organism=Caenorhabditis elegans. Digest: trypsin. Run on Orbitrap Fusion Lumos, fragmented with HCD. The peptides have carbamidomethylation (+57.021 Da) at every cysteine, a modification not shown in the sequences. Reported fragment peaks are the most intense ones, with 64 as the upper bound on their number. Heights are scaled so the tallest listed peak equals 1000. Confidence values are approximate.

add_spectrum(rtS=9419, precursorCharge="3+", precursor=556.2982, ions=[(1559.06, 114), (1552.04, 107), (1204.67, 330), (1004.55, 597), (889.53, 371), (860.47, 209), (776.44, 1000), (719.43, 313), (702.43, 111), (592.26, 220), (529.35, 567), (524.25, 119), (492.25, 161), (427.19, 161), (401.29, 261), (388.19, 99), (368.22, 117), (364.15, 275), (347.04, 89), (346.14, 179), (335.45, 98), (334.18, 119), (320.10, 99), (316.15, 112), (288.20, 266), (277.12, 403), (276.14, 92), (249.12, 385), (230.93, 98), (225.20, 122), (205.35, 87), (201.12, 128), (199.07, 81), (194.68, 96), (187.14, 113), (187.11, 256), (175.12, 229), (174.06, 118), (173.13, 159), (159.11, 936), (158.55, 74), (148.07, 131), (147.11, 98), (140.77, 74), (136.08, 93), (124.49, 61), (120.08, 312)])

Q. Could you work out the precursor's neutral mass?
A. 1665.873 Da [(m/z − 1.00728) × 3].

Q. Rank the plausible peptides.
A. {"SVFESLDIGW[+3.9949]QLLR": 0.90}

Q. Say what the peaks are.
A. 120.08 -> immonium F, 159.11 -> a2, 173.13 -> SL-CO internal, 175.12 -> y1, 187.11 -> b2, 201.12 -> SL internal, 249.12 -> FE-CO internal, 277.12 -> FE internal, 288.20 -> y2, 316.15 -> SLD internal, 334.18 -> b3, 346.14 -> FES-H2O internal, 364.15 -> FES internal, 401.29 -> y3, 529.35 -> y4, 719.43 -> y5, 776.44 -> y6, 889.53 -> y7, 1004.55 -> y8, 1204.67 -> y10